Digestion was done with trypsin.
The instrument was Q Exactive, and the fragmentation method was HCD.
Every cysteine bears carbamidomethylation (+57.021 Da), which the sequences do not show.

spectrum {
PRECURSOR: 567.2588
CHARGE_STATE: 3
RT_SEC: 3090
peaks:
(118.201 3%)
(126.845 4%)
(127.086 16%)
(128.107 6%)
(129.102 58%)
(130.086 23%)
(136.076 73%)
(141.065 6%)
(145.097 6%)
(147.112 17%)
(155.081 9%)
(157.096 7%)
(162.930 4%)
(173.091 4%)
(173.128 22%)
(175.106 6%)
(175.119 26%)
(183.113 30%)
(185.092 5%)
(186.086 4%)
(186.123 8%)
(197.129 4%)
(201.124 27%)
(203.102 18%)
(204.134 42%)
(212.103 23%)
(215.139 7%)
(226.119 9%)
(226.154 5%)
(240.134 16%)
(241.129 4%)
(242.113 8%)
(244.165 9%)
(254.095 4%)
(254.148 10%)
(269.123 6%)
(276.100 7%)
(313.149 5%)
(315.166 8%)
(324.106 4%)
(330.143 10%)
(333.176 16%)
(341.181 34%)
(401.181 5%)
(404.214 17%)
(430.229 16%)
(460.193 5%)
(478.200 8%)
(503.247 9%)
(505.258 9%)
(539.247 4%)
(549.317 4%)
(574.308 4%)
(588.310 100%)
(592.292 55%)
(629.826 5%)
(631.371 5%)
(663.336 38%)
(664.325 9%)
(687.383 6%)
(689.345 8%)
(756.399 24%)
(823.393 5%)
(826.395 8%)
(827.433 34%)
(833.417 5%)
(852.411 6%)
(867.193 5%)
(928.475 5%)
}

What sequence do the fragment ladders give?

With m/z 567.2588 and charge 3+, the precursor has a neutral mass of 1698.755 Da.

y ions: C-terminus first, starting mass water plus a proton (19.018):
y1 147.112: +128.094 = K
y2 204.134: +57.022 = G
y3 333.176: +129.042 = E
y4 404.214: +71.038 = A
y5 505.258: +101.044 = T
y6 592.292: +87.034 = S
y7 663.336: +71.044 = A
y8 826.395: +163.059 = Y
From the last y ion to the whole peptide (MH+): 873.37 = residues left unassigned

b fragments, read from the N-terminus, starting with one proton (1.007):
b2 203.102: +202.095 = a gap consistent with A + M, or T + T
b4 478.200: +275.098 = a gap consistent with M(+15.99) + Q

Between the cleavages of b 478.200 and y 826.395, by the precursor mass: 396.17 = residues left unassigned

Reading, N- to C-terminus: (202.095 Da)(275.098 Da)(396.17 Da)YASTAEGK (unresolved stretches are given as masses).

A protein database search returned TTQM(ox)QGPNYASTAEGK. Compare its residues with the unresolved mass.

202.095 = TT (calculated 202.095)
275.098 = QM(ox) (calculated 275.094)
396.17 = QGPN (calculated 396.176)
Its calculated mass is 1698.752 Da, and the precursor gives 1698.755.

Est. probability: 99%
Explained peaks: y1 = 147.112; y2 = 204.134; y3 = 333.176; y4 = 404.214; y5 = 505.258; y6 = 592.292; y7 = 663.336; y8 = 826.395; b2 = 203.102; b4 = 478.200; y1-H2O = 129.102; y1-NH3 = 130.086; y2-H2O = 186.123; y3-H2O = 315.166; y11-NH3(2+) = 539.247; b2-H2O = 185.092; b3-H2O = 313.149; a2 = 175.106; int(GPN) = 269.123; Imm-Y = 136.076